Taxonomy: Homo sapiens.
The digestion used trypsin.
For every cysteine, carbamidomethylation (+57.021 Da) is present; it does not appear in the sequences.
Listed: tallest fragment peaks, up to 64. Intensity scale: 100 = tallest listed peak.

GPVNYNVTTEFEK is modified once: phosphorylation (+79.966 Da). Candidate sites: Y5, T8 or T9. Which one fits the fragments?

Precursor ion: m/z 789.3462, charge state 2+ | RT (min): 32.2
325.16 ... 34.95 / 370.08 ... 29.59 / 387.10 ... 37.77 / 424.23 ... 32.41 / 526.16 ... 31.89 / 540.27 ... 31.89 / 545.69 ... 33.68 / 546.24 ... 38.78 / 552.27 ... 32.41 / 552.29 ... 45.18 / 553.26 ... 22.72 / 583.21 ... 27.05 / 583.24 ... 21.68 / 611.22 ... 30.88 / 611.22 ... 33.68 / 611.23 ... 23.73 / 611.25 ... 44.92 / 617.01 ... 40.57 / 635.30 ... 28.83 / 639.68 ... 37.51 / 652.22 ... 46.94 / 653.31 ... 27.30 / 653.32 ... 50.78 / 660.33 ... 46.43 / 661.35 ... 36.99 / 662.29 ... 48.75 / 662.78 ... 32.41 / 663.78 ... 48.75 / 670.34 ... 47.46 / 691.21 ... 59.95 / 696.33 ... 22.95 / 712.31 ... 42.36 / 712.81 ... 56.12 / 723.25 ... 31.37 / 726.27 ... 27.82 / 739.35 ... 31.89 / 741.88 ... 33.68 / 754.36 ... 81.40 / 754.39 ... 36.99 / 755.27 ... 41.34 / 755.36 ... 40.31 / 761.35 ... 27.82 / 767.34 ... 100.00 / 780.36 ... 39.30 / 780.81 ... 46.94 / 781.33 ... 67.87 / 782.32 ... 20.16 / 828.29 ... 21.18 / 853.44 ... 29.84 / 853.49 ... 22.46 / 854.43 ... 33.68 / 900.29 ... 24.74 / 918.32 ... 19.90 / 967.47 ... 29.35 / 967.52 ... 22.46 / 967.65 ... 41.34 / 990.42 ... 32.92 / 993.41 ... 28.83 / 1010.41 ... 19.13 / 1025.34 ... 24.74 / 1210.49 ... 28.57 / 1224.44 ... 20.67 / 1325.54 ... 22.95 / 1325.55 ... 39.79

The ions b5 at 611.22, y6 at 754.36 and y7 at 853.44 fit Y5 and not T8. Placement on Y5 fits b5 at 611.22, y5 at 653.32 and y6 at 754.36; placement on T9 does not. It sits on Y5: GPVNY(ph)NVTTEFEK.

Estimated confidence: 99%
Peak assignments:
* 552.27 = y4
* 611.22 = b5
* 635.30 = y5-H2O
* 653.32 = y5
* 662.78 = y10^2
* 712.31 = y11^2
* 712.81 = y11^2 13C
* 754.36 = y6
* 780.36 = prec-H2O^2
* 853.44 = y7
* 967.47 = y8
* 1210.49 = y9